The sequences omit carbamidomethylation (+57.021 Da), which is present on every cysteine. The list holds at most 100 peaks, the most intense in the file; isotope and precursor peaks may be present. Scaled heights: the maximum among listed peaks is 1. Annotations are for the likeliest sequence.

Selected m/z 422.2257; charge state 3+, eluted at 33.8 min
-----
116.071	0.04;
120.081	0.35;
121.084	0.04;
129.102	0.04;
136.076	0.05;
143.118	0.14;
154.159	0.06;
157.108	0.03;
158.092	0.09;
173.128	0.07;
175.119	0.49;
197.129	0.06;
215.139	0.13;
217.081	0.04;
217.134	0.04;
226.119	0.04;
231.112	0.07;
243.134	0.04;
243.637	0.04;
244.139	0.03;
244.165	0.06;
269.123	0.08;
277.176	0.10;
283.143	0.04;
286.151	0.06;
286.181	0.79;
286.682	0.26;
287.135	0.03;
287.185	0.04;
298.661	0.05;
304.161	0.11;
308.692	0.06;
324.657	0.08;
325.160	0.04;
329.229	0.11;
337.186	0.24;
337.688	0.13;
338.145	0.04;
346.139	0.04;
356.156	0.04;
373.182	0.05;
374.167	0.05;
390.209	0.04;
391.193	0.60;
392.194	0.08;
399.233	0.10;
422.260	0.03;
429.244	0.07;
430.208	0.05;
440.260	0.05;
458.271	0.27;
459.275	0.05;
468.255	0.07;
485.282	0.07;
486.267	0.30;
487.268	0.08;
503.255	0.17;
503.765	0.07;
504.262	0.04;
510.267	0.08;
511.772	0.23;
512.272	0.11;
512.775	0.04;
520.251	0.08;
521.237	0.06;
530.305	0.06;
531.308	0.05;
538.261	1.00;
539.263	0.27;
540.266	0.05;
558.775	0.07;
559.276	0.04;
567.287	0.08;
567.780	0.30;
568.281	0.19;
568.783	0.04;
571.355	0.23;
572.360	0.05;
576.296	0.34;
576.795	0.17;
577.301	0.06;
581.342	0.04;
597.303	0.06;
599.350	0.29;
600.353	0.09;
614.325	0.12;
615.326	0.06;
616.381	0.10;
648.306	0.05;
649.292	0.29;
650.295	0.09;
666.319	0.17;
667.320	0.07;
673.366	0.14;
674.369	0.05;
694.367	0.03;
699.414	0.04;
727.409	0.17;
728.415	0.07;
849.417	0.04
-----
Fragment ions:
m/z 175.119: y1 +R
m/z 304.161: y2 +E
m/z 391.193: y3 +S
m/z 538.261: y4 +F
m/z 666.319: y5 +Q
m/z 390.209: y6^2 +I
m/z 511.772: y8^2 +RS
m/z 576.296: y9^2 +E
m/z 243.134: b2 +LE
m/z 399.233: b3 +R
m/z 486.267: b4 +S
m/z 599.350: b5 +I
m/z 727.409: b6 +Q
m/z 157.108: y1-H2O
m/z 158.092: y1-NH3
m/z 286.151: y2-H2O
m/z 287.135: y2-NH3
m/z 373.182: y3-H2O
m/z 374.167: y3-NH3
m/z 520.251: y4-H2O
m/z 521.237: y4-NH3
m/z 648.306: y5-H2O
m/z 649.292: y5-NH3
m/z 324.657: y5-H2O^2
m/z 503.255: y8-NH3^2
m/z 567.287: y9-H2O^2
m/z 567.780: y9-NH3^2
m/z 468.255: b4-H2O
m/z 581.342: b5-H2O
m/z 215.139: a2
m/z 458.271: a4
m/z 571.355: a5
m/z 699.414: a6
m/z 217.081: int(SE)
m/z 244.139: int(RS)
m/z 485.282: int(RSIQ)
m/z 120.081: Imm-F
m/z 121.084: Imm-F iso1
m/z 325.160: y5-H2O^2 iso1
m/z 392.194: y3 iso1
m/z 459.275: a4 iso1
m/z 487.268: b4 iso1
m/z 512.272: y8^2 iso1
m/z 512.775: y8^2 iso2
m/z 539.263: y4 iso1
m/z 540.266: y4 iso2
m/z 568.281: y9-NH3^2 iso1
m/z 568.783: y9-NH3^2 iso2
m/z 572.360: a5 iso1
m/z 576.795: y9^2 iso1
m/z 577.301: y9^2 iso2
m/z 600.353: b5 iso1
m/z 650.295: y5-NH3 iso1
m/z 667.320: y5 iso1
m/z 728.415: b6 iso1
Candidates, best first: {"LERSIQFSER": "99%"}
Theoretical neutral mass: 1263.6571 Da; Explained intensity: 67%; Bonds covered: 9 of 9; Organism: Homo sapiens; Neutral mass: 1263.655 Da; Order taken from the database: none

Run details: The biological source of the sample is Homo sapiens. Digestion was done with trypsin. Fragmentation by HCD.